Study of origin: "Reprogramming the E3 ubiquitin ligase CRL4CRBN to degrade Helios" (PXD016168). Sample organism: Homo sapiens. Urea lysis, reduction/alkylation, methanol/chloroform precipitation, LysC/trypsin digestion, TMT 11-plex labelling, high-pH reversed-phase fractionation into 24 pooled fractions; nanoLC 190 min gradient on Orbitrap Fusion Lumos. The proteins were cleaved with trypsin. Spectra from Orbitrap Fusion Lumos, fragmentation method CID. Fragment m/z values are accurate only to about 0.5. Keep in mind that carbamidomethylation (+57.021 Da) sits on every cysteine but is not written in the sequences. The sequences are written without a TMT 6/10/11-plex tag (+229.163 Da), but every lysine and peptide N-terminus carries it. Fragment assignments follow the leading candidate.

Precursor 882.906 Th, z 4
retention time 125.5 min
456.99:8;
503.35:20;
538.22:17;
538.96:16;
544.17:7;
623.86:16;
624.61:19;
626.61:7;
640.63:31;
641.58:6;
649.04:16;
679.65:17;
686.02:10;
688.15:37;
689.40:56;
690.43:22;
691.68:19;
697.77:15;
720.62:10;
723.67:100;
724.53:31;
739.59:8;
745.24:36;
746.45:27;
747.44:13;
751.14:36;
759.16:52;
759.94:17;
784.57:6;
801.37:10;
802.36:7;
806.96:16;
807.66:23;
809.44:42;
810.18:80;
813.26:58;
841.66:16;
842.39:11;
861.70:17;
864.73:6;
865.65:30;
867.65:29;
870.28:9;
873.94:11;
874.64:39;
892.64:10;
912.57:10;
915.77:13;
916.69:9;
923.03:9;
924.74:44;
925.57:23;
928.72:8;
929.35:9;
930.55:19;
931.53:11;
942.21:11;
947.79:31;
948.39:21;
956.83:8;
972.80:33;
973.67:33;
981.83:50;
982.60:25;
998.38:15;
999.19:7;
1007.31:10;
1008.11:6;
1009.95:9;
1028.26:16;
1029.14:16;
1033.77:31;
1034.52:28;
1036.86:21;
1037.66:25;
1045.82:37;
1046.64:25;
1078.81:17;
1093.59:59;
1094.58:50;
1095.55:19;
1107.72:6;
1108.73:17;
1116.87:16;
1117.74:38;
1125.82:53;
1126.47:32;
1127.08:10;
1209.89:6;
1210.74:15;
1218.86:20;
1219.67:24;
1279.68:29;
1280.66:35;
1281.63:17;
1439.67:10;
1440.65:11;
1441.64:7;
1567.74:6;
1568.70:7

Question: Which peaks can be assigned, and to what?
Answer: 972.80 [y6], 544.17 [y7²⁺ +N], 623.86 [y8²⁺ +C], 688.15 [y9²⁺ +Q], 723.67 [y10²⁺ +A], 759.16 [y11²⁺ +A], 809.44 [y12²⁺ +T], 873.94 [y13²⁺ +E], 924.74 [y14²⁺ +T], 981.83 [y15²⁺ +N], 1045.82 [y16²⁺ +Q], 1125.82 [y17²⁺ +C], 751.14 [y17³⁺], 1218.86 [y18²⁺ +W], 928.72 [y21³⁺ +PSY], 503.35 [b2 +CI], 689.40 [b3 +W], 930.55 [b6 +GPS], 1093.59 [b7 +Y], 1279.68 [b8 +W], 1439.67 [b9 +C], 1567.74 [b10 +Q], 956.83 [b13²⁺ +NTE], 1007.31 [b14²⁺ +T], 912.57 [b6-H2O], 1033.77 [b15-H2O²⁺], 947.79 [y22³⁺ or b13-H2O²⁺], 690.43 [b3+i], 931.53 [b6+i], 1094.58 [b7+i], 1440.65 [b9+i]

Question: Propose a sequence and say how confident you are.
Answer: CIWGPSYWCQNTETAAQCNAVEHCK
ID confidence: very strong, 99%

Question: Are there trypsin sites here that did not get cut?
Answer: Zero missed sites.

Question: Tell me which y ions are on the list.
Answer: y6, y7, y8, y9, y10, y11, y12, y13, y14, y15, y16, y17, y18 and y21.

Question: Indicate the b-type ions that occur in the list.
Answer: b2, b3, b6, b7, b8, b9, b10, b13 and b14.